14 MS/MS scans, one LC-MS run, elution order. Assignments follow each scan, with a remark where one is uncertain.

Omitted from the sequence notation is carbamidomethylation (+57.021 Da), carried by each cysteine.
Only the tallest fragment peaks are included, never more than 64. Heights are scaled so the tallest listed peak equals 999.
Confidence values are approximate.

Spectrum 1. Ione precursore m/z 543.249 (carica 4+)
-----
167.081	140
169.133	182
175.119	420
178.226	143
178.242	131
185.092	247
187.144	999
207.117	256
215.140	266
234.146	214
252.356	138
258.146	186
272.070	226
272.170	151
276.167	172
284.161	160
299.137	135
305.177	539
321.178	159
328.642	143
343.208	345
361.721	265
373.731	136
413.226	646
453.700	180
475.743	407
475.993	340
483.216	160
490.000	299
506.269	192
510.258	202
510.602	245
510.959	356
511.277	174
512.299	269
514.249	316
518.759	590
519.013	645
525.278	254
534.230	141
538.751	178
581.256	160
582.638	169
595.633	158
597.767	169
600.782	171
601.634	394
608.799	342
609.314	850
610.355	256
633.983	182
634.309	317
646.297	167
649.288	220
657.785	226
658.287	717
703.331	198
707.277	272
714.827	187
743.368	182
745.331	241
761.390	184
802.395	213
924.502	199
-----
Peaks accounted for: y1 +R at 175.119, y2 +T at 276.167, y3 +H at 413.226, y3^2+ at 207.117, y4 +V at 512.299, y5^2+ +P at 305.177, y6^2+ +L at 361.721, y8 +SD at 924.502, precursor-H3PO4^4+ at 518.759, precursor-H2O^4+ at 538.751, precursor-H3PO4^4+ iso1 at 519.013
Plausible peptides:
1. DGPGDDRHS[Phospho]TKSDLPVHTR - possible, 50%
2. DGPGDDRHST[Phospho]KSDLPVHTR - unlikely, 30%
3. DGPGDDRHSTKS[Phospho]DLPVHTR - unlikely, 10%

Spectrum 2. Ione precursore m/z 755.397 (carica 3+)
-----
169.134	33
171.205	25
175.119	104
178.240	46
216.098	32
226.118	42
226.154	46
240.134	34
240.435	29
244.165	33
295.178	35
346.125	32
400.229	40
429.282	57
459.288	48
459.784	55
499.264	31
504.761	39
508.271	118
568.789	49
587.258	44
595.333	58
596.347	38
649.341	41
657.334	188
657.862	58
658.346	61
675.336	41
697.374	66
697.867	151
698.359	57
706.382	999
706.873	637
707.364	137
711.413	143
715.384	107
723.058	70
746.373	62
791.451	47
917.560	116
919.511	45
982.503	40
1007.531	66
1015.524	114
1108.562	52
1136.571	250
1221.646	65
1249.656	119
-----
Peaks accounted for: y4 at 429.282, y9 at 1015.524, y9^2+ at 508.271, b6 at 595.333, b8 +PV at 791.451, b10 +SE at 1007.531, b11 +E at 1136.571, b11^2+ at 568.789, b12 +L at 1249.656, y9-H3PO4 at 917.560, y9-H3PO4^2+ at 459.288, y9-H2O^2+ at 499.264, internal SEE at 346.125, internal PPS[Phospho]PK at 587.258
Plausible peptides:
1. ARPAQAPVSEELPPS[Phospho]PKPGKK - probable, 90%
Mods: phosphorylation on S15; Chemical formula: C97H163N28O32P; Calculated monoisotopic mass: 2263.1726 Da; Residues whose order the peaks leave open: A1-A6, P7-V8, S9-E10, P13-K17, P18-K21

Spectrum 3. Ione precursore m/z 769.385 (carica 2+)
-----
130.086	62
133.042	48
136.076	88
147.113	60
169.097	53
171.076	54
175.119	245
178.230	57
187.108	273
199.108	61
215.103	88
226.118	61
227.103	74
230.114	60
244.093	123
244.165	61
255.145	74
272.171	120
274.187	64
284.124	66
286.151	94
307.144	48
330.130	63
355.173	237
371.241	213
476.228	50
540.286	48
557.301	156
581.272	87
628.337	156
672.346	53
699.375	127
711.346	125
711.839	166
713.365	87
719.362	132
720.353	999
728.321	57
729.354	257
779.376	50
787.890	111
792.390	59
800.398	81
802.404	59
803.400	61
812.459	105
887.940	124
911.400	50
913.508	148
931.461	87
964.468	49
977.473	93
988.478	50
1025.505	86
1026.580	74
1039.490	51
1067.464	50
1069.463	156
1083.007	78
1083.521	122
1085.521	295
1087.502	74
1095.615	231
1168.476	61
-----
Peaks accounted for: y1 +R at 175.119, y2 +V at 274.187, y5 +PGE at 557.301, y6 +A at 628.337, y7 +A at 699.375, y8 +L at 812.459, y9 +T at 913.508, y10 +L at 1026.580, y11-H3PO4 at 1095.615
Plausible peptides:
1. SEKS[Phospho]LTLAAPGEVR - probable, 90%
2. S[Phospho]EKSLTLAAPGEVR - unlikely, 10%
Mods: phosphorylation on S4; Chemical formula: C62H109N18O25P; Calculated monoisotopic mass: 1536.7549 Da; Residues whose order the peaks leave open: S1-S4, P10-E12

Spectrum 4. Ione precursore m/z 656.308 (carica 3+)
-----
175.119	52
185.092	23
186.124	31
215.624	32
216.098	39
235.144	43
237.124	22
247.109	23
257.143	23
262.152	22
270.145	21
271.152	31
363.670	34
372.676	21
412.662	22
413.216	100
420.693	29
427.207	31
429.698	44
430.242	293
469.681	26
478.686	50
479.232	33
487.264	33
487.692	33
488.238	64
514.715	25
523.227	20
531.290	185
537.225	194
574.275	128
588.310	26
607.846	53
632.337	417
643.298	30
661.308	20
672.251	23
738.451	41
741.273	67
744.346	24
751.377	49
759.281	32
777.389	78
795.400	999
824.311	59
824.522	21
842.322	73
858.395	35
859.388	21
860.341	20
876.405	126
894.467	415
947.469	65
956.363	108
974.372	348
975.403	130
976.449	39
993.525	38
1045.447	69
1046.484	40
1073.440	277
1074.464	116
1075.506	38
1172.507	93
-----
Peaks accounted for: y1 +R at 175.119, y4 +PGT at 430.242, y4^2+ at 215.624, y5 +T at 531.290, y6 +T at 632.337, y7 +Y at 795.400, y8 +V at 894.467, b2 +NR at 271.152, b5 +S[Phospho]SF at 672.251, b6 +S at 759.281, b7 +T at 860.341, b8 +N at 974.372, b8^2+ at 487.692, b9 +V at 1073.440, b9^2+ at 537.225, b10 +V at 1172.507, y4-NH3 at 413.216, y5-H2O^2+ at 257.143, y7-H2O at 777.389, b4-H3PO4 at 427.207, b5-H3PO4 at 574.275, b6-H3PO4 at 661.308, b6-H2O at 741.273, b7-H2O at 842.322, b8-H3PO4 at 876.405, b8-H2O at 956.363, b8-H2O^2+ at 478.686, b9-H3PO4^2+ at 488.238, a9 at 1045.447, internal TN at 216.098
Plausible peptides:
1. NRS[Phospho]SFSTNVVYTTPGTR - possible, 55%
2. NRSS[Phospho]FSTNVVYTTPGTR - possible, 40%

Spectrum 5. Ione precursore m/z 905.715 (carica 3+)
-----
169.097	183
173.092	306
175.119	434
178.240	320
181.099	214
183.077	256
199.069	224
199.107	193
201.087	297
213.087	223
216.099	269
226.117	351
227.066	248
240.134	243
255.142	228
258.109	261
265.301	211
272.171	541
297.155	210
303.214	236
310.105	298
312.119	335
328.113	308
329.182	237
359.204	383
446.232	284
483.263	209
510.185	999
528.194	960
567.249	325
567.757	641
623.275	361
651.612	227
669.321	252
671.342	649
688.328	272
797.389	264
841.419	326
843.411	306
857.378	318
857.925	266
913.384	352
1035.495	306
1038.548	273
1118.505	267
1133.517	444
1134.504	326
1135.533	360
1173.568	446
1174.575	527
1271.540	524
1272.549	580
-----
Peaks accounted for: y1 +R at 175.119, y2 +P at 272.171, y3 +S at 359.204, y4 +S at 446.232, y6 +PQ at 671.342, y10 at 1133.517, y10^2+ at 567.249, b2 +[Gln->pyro-Glu]-QA at 183.077, b3 +E at 312.119, b5 +DT at 528.194, b9 at 913.384, y2-NH3 at 255.142, y8-H3PO4 at 841.419, b5-H2O at 510.185, b6-H2O at 623.275, internal SQL at 329.182
Plausible peptides:
1. [Gln->pyro-Glu]-QAEDTISNASSQLSS[Phospho]PPTS[Phospho]PQSSPR - possible, 45%
2. [Gln->pyro-Glu]-QAEDTISNASSQLS[Phospho]SPPTS[Phospho]PQSSPR - unlikely, 20%
3. [Gln->pyro-Glu]-QAEDTISNASSQLSS[Phospho]PPT[Phospho]SPQSSPR - unlikely, 10%
4. [Gln->pyro-Glu]-QAEDTISNASS[Phospho]QLSSPPTS[Phospho]PQSSPR - unlikely, 5%

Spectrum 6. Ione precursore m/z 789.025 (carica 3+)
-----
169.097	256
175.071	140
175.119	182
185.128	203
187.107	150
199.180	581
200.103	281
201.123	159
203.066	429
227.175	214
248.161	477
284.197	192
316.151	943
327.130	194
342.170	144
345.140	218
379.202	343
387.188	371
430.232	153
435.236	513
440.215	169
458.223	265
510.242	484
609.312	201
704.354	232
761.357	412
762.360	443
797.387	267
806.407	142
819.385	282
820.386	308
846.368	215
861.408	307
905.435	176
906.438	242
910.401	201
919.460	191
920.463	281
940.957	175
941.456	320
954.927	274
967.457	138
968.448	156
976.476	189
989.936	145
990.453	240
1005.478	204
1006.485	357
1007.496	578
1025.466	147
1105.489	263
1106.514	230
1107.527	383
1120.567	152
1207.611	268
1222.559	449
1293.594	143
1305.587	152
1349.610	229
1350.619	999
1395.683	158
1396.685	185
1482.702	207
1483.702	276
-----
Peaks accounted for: y2 +TK at 248.161, y3 +M at 379.202, y4 +M at 510.242, y5 +V at 609.312, y9 at 1105.489, y11 +SL at 1305.587, y18^2+ at 989.936, y19^2+ +A at 1025.466, b2 +SD at 203.066, b3 +I at 316.151, b4 +A at 387.188, b5 +A at 458.223, y8-H3PO4 at 920.463, y9-H3PO4 at 1007.496, y11-H3PO4 at 1207.611, y13-H3PO4 at 1395.683, y14-H3PO4 at 1482.702, y15-NH3^2+ at 846.368, y16-NH3^2+ at 910.401, y17-H3PO4^2+ at 905.435, y18-H3PO4^2+ at 940.957, y19-H3PO4^2+ at 976.476, b5-H2O at 440.215, a2 at 175.071, a5 at 430.232, y18-H3PO4^2+ iso1 at 941.456, y13-H3PO4 iso1 at 1396.685, y14-H3PO4 iso1 at 1483.702
Plausible peptides:
1. SDIAAAQQSGMSLSNS[Phospho]KVMMTK - probable, 90%
2. SDIAAAQQSGMSLS[Phospho]NSKVMMTK - unlikely, 5%
Mods: phosphorylation on S16; Chemical formula: C92H162N27O37PS3; Calculated monoisotopic mass: 2364.0525 Da; Residues whose order the peaks leave open: S1-D2, A6-M11, S12-L13, S14-K17, T21-K22

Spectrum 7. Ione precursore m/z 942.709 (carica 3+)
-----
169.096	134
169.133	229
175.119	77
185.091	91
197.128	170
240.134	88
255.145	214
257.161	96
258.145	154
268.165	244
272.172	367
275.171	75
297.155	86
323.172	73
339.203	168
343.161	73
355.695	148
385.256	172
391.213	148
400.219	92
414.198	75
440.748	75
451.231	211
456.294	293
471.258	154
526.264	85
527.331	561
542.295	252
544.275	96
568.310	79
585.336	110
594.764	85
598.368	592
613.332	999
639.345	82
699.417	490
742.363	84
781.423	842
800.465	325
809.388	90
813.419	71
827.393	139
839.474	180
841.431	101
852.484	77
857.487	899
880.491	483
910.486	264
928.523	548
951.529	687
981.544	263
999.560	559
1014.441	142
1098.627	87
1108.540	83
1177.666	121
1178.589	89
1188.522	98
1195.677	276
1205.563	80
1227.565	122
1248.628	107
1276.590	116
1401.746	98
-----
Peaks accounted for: y2 +QK at 275.171, y8 at 1014.441, y2-H2O at 257.161, y2-NH3 at 258.145
Plausible peptides:
1. [Acetyl]-AS[Phospho]PSCFHSEDEDSLKGCEMYVQK - unlikely, 30%
2. [Acetyl]-ASPSCFHSEDEDS[Phospho]LKGCEMYVQK - unlikely, 15%
3. [Acetyl]-ASPS[Phospho]CFHSEDEDSLKGCEMYVQK - unlikely, 5%
4. [Acetyl]-ASPSCFHS[Phospho]EDEDSLKGCEMYVQK - unlikely, 5%

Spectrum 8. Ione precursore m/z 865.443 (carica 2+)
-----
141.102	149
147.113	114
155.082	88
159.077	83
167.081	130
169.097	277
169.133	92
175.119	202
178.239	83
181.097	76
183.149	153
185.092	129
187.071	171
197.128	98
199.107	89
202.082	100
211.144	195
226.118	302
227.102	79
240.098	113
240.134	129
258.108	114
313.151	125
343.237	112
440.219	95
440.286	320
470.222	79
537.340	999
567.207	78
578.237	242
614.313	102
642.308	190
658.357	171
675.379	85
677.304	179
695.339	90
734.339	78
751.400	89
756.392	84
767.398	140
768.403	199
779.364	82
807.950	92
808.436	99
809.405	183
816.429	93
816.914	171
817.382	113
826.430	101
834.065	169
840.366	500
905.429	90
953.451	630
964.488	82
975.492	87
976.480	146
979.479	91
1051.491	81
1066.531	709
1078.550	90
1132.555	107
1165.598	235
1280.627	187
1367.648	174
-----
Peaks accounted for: y1 +K at 147.113, y3 +PV at 343.237, y4 +P at 440.286, y5 +P at 537.340, y9 at 975.492, b2 +LP at 211.144, b7 at 642.308, b9 +LA at 826.430, a2 at 183.149, a7 at 614.313, internal PAG at 226.118, internal PAGS at 313.151
Plausible peptides:
1. LPAGSSELALSS[Phospho]PPPVK - likely, 75%
2. LPAGSSELALS[Phospho]SPPPVK - unlikely, 20%

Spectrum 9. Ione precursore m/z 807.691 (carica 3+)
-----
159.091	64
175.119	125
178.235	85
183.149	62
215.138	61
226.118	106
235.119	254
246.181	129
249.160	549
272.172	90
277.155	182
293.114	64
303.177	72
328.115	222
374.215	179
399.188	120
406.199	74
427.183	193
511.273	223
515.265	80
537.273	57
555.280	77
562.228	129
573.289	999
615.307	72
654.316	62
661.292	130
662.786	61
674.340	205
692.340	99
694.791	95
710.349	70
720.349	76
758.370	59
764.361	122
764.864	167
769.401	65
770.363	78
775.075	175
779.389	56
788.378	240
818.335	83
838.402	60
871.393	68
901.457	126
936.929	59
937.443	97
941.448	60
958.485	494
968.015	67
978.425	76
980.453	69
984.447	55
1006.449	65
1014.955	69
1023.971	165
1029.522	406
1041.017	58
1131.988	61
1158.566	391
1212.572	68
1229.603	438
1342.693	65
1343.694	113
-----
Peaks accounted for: y1 +R at 175.119, y2 +Q at 303.177, y3 +A at 374.215, y4 +H at 511.273, y5 +Y at 674.340, y6 +N at 788.378, y7 +L at 901.457, y8 +G at 958.485, y9 +A at 1029.522, y9^2+ at 515.265, y10 +E at 1158.566, y11 +A at 1229.603, y11^2+ at 615.307, y12 +L at 1342.693, y14^2+ +TN at 779.389, b2 +LY at 277.155, y11-NH3 at 1212.572, y13-NH3^2+ at 720.349, y17-H3PO4^2+ at 936.929, y18-H3PO4^2+ at 980.453, y19-H3PO4^2+ at 1023.971, a2 at 249.160
Plausible peptides:
1. LYSSMS[Phospho]DTNLAEAGLNYHAQR - likely, 65%
2. LYSS[Phospho]MSDTNLAEAGLNYHAQR - unlikely, 25%

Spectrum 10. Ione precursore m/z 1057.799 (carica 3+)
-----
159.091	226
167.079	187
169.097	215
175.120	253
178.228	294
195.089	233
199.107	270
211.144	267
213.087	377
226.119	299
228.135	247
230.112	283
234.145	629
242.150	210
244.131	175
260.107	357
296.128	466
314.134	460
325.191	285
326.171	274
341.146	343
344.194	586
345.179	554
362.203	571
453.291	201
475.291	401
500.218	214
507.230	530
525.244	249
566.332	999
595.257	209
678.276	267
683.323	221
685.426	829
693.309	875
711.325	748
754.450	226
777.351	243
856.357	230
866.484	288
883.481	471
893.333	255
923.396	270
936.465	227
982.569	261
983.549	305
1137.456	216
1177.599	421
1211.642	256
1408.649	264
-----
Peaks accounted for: y2 +SK at 234.145, y3 +Q at 362.203, y4 +L at 475.291, y6 +PL at 685.426, b2 +GH at 195.089, b5 +TQT at 525.244, b6 +W at 711.325, b8 +PD at 923.396, y3-H2O at 344.194, y3-NH3 at 345.179, y7-H3PO4 at 754.450, y8-H3PO4 at 883.481, y9-H3PO4 at 982.569, y11-H3PO4 at 1211.642, b5-H2O at 507.230, b6-H2O at 693.309, a6 at 683.323, internal PL at 211.144, internal PD at 213.087, internal QV at 228.135, internal TQ at 230.112, internal LQ at 242.150, internal MQ at 260.107, internal PDT-H2O at 296.128, internal PDT at 314.134, internal PEV at 326.171, internal TWPD at 500.218, W immonium at 159.091
Plausible peptides:
1. GHTQTWPDTSS[Phospho]PEVMQTQVES[Phospho]PLLQSK - possible, 50%
2. GHTQTWPDTSSPEVMQT[Phospho]QVES[Phospho]PLLQSK - unlikely, 20%
3. GHTQTWPDTS[Phospho]SPEVMQTQVES[Phospho]PLLQSK - unlikely, 10%
4. GHTQTWPDT[Phospho]SSPEVMQTQVES[Phospho]PLLQSK - unlikely, 5%

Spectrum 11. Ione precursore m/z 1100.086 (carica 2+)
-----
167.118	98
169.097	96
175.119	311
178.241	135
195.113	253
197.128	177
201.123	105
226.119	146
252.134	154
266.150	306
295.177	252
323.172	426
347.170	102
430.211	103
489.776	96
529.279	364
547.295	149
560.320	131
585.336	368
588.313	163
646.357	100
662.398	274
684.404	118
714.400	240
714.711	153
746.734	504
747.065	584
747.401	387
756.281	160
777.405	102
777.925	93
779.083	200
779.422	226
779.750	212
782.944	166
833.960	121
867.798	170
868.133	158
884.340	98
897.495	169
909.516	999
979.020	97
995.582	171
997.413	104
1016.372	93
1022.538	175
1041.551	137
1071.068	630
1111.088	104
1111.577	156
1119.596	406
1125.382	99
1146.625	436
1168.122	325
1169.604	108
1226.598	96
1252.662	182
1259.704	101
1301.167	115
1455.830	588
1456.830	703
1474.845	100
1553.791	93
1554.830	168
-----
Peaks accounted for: y1 +R at 175.119, y8 at 909.516, y14^2+ at 777.405, b2 +TV at 201.123, b7 at 646.357, y11-H3PO4 at 1146.625, y11-H2O at 1226.598, y12-H3PO4 at 1259.704, y14-H3PO4 at 1455.830, b6-H2O at 529.279, internal FAGA at 347.170, y14-H3PO4 iso1 at 1456.830
Plausible peptides:
1. TVFAGAVPVLPAS[Phospho]PPPKDSLR - probable, 90%
Mods: phosphorylation on S13; Chemical formula: C98H160N25O30P; Calculated monoisotopic mass: 2198.1501 Da; Residues whose order the peaks leave open: T1-V2, F3-V7, P8-S13, P14-L20

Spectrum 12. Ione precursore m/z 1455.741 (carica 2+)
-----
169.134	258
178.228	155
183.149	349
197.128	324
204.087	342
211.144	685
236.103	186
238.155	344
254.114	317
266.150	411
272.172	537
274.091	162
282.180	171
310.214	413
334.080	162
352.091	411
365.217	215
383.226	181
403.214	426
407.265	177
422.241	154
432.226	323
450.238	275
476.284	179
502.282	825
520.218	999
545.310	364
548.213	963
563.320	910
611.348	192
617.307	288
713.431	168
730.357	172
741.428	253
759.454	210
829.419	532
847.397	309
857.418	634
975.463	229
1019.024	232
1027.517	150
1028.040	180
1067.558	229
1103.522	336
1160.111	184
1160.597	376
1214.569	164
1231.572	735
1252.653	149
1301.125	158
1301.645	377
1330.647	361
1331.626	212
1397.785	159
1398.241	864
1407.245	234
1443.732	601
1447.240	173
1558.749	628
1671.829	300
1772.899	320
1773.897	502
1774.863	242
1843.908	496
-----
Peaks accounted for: y2 +PR at 272.172, y3 +M at 403.214, y4 +V at 502.282, y5 +D at 617.307, y7 +TE at 847.397, y8 +Q at 975.463, y9 +Q at 1103.522, y10 +Q at 1231.572, y11 +V at 1330.647, y12 +L at 1443.732, y13 +D at 1558.749, y14 +I at 1671.829, y15 +T at 1772.899, y16 +A at 1843.908, y18^2+ +PI at 1027.517, y23^2+ at 1301.125, b2 +IP at 211.144, b3 +V at 310.214, b4 +P at 407.265, b8 at 857.418, b10 +PI at 1067.558, y10-NH3 at 1214.569, y18-NH3^2+ at 1019.024, y21-H3PO4^2+ at 1160.111, b5-H2O at 476.284, b6-H3PO4 at 563.320, b8-H3PO4 at 759.454, a2 at 183.149, a8 at 829.419, precursor-NH3^2+ at 1447.240, internal PV-CO at 169.134, internal PV at 197.128, internal PIA at 282.180, internal PSS[Phospho]-H2O at 334.080, internal PSS[Phospho] at 352.091, internal PIAT at 383.226, internal PVPSS[Phospho] at 548.213, y15 iso1 at 1773.897
Plausible peptides:
1. IPVPSS[Phospho]PVPIATIDLVQQQTEDVMPR - likely, 80%
2. IPVPS[Phospho]SPVPIATIDLVQQQTEDVMPR - unlikely, 15%

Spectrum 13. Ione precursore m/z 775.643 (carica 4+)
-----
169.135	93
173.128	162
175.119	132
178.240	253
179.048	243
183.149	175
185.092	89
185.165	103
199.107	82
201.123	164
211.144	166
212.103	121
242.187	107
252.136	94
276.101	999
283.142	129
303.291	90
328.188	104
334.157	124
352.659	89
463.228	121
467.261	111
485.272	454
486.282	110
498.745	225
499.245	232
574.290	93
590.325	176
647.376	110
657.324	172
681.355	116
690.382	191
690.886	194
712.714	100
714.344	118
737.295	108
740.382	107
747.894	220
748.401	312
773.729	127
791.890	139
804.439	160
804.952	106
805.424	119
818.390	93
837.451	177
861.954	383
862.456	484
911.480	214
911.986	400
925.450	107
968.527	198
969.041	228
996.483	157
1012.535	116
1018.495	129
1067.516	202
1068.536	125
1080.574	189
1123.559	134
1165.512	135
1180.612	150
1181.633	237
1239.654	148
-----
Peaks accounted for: y5 at 485.272, y8 +GPT at 740.382, y9 +P at 837.451, y11 +SR at 1080.574, y12^2+ +V at 590.325, y14^2+ +SL at 690.382, y15^2+ +D at 747.894, y16^2+ +L at 804.439, y17^2+ +D at 861.954, y18^2+ +V at 911.480, b2 +TP at 199.107, y5-H2O at 467.261, b6-H3PO4 at 657.324, b6-H2O at 737.295, b7-H3PO4 at 714.344, b9-H3PO4 at 925.450, b10-H3PO4 at 996.483, b11-H3PO4 at 1067.516, b12-H3PO4 at 1180.612, internal LVD at 328.188, y14^2+ iso1 at 690.886, y15^2+ iso1 at 748.401, y17^2+ iso1 at 862.456, y18^2+ iso1 at 911.986
Plausible peptides:
1. TPES[Phospho]FLGPNAALVDLDSLVSRPGPTPPGSK - likely, 70%
2. T[Phospho]PESFLGPNAALVDLDSLVSRPGPTPPGSK - unlikely, 25%

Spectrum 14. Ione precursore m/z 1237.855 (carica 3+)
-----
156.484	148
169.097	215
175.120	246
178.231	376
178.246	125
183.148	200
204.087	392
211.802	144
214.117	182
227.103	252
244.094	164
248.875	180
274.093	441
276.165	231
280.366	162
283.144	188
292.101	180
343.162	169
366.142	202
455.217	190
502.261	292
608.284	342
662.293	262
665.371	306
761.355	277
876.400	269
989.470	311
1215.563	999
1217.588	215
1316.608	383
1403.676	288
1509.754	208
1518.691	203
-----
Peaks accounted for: y1 +R at 175.120, y2 +T at 276.165, y4 +PE at 502.261, y5 +C at 662.293, y6 +V at 761.355, y7 +D at 876.400, y8 +L at 989.470, y10 +PE at 1215.563, y10^2+ at 608.284, y11 +T at 1316.608, y13 +DS at 1518.691, b2 +NV at 214.117, b3-H3PO4 at 283.144, internal PE at 227.103, internal QD at 244.094, internal DVQ at 343.162
Plausible peptides:
1. NVS[Phospho]IGMGSSDEWS[Phospho]DVQDIIDSTPELDVCPETR - unlikely, 20%
2. NVS[Phospho]IGMGS[Phospho]SDEWSDVQDIIDSTPELDVCPETR - unlikely, 15%
3. NVS[Phospho]IGMGSS[Phospho]DEWSDVQDIIDSTPELDVCPETR - unlikely, 15%
4. NVSIGMGS[Phospho]SDEWS[Phospho]DVQDIIDSTPELDVCPETR - unlikely, 10%

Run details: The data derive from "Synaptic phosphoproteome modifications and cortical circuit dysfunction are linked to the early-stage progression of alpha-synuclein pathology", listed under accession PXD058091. Sample origin: Mus musculus. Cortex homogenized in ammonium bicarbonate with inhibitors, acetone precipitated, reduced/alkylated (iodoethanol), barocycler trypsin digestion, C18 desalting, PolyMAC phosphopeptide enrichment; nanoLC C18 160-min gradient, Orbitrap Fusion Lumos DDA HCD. Experimental condition: strain: C57; material: sensorimotor cortex homogenate; treatment: alpha-synuclein preformed fibrils; time: 3 months post-injection; extract: phosphopeptide enrichment (PolyMAC). enzyme=trypsin. Measured on Orbitrap Fusion Lumos (HCD).